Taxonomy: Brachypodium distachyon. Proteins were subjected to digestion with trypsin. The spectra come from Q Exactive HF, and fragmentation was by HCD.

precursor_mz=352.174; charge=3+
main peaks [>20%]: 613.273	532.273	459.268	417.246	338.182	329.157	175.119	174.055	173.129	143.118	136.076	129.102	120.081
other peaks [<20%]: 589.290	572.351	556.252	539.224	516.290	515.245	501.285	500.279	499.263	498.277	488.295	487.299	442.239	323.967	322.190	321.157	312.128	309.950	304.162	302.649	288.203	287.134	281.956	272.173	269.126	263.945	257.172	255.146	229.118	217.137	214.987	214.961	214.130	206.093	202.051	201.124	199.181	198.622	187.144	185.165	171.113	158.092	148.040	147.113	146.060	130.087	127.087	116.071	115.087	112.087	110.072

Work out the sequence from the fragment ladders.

A neutral mass of 1053.500 Da follows from the precursor at m/z 352.174 with charge 3+.

The y-ion series, read from the C-terminus, with a start of 19.018 (water plus a proton):
y1 175.119: +156.101 = R
y2 338.182: +163.063 = Y
y 556.252: +218.070 = possibly A + M(+15.99), or M + S (order not shown)
y 613.273: +57.021 = G
What is left from the last y ion to MH+: 441.23 = a stretch of undetermined residues

We read the b series from the N-terminus, starting from a proton (1.007):
b2 214.130: +213.123 = possibly G + R, or N + V (order not shown)
b3 329.157: +115.027 = D
b4 442.239: +113.082 = L/I
b5 499.263: +57.024 = G
Step from the final b ion to the whole peptide (MH+ - H2O): 537.23 = a stretch of undetermined residues

These steps get as far as [gap 213.123]DLG[gap 218.070]YR, leaving the gaps open. Any L could be I.

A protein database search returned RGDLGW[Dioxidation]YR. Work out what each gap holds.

213.123: RG, 213.123 by calculation
218.070: W[Dioxidation], 218.069 by calculation
Peptide mass: 1053.499 Da (calculated).

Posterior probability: 0.90
Assigned peaks: 112.087 imm R-NH3, 136.076 imm Y, 158.092 y1-NH3, 175.119 y1, 214.130 b2, 312.128 b3-NH3, 321.157 y2-NH3, 329.157 b3, 338.182 y2, 442.239 b4, 499.263 b5, 539.224 y3-NH3, 556.252 y3, 613.273 y4